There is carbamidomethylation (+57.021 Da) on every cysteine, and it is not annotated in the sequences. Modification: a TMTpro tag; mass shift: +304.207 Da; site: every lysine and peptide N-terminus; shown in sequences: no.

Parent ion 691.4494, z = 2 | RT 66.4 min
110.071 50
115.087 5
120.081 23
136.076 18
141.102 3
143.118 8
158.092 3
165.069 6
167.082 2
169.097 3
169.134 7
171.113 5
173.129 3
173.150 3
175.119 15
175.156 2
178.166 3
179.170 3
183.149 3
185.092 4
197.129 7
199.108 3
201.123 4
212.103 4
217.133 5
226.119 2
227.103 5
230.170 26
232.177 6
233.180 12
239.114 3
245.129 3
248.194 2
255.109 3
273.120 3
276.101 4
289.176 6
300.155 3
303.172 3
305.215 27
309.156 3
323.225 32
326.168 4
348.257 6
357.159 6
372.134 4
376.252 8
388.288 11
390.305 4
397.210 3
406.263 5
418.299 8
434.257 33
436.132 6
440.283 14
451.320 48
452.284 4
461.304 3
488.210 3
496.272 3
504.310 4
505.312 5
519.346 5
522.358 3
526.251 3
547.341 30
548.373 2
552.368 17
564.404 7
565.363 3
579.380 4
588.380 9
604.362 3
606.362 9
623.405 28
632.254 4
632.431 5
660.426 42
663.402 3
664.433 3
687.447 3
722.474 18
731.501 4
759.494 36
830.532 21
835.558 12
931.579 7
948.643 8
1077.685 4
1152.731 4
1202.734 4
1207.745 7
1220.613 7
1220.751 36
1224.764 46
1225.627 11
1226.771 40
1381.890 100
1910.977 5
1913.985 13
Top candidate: EIIVATK
Chance of being right: 0.95
Lower-ranked matches: ELLVATK 0.05
Leucine and isoleucine cannot be told apart here.
Modifications: only the fixed ones; Calculated monoisotopic mass: 1380.8837 Da; Order not shown by the fragments: none
Interpreted peaks for the leading candidate:
m/z 451.32: y(1)
m/z 552.37: y(2)
m/z 623.41: y(3)
m/z 722.47: y(4)
m/z 835.56: y(5)
m/z 948.64: y(6)
m/z 434.26: b(1)
m/z 547.34: b(2)
m/z 660.43: b(3)
m/z 759.49: b(4)
m/z 830.53: b(5)
m/z 931.58: b(6)
m/z 406.26: a(1)
m/z 519.35: a(2)
m/z 632.43: a(3)
m/z 731.50: a(4)
m/z 1381.89: parent
m/z 305.22: tag ion

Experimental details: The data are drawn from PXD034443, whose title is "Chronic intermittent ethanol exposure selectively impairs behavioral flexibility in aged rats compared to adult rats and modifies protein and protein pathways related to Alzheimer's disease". Sample organism: Rattus norvegicus. Digestion protease: trypsin. These spectra were measured on Q Exactive HF.